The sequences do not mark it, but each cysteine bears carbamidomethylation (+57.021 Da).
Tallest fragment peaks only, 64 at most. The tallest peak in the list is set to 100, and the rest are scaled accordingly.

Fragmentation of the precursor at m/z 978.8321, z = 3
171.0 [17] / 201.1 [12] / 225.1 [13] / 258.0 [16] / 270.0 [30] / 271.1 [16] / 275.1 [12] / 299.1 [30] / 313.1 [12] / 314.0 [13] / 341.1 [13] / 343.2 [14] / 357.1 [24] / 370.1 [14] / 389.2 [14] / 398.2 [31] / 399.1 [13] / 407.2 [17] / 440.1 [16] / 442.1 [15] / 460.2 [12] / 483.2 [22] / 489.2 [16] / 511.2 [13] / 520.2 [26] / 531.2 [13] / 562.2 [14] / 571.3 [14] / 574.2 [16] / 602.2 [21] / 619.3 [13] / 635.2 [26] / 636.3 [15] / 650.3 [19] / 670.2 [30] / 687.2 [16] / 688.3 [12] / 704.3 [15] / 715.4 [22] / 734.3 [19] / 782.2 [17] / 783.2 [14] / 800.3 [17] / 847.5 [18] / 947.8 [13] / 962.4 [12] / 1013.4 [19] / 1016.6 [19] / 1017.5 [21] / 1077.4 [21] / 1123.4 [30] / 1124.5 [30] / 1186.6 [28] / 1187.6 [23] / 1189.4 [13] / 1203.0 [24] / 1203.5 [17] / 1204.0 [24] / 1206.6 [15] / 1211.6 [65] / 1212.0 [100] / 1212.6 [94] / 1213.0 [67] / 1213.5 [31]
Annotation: 1124.5 y20 2+, 670.2 b7-NH3, 635.2 y5, 520.2 y4, 357.1 b4-H2O, 1077.4 y9, 734.3 y6, 847.5 y7, 407.2 y3, 800.3 b8, 258.0 b3-H2O, 574.2 b6, 687.2 b7, 389.2 y3-H2O, 962.4 y8
Candidate: SSTVAQLIM(ox)DIGAANQLQDDIVDLM(ox)LK
Est. probability: 90%
Other contenders: nothing close
Theoretical neutral mass: 2933.4726 Da; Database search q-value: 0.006; Species: Trichodesmium erythraeum; Observed mass: 2933.474 Da

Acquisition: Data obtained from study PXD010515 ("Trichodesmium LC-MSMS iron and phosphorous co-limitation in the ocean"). The sample originates from Trichodesmium erythraeum IMS101. Experimental condition: strain: IMS101. Proteolytic enzyme: trypsin. Data acquired on Orbitrap Fusion. Fragments were measured at unit resolution, so match them within 0.5 m/z.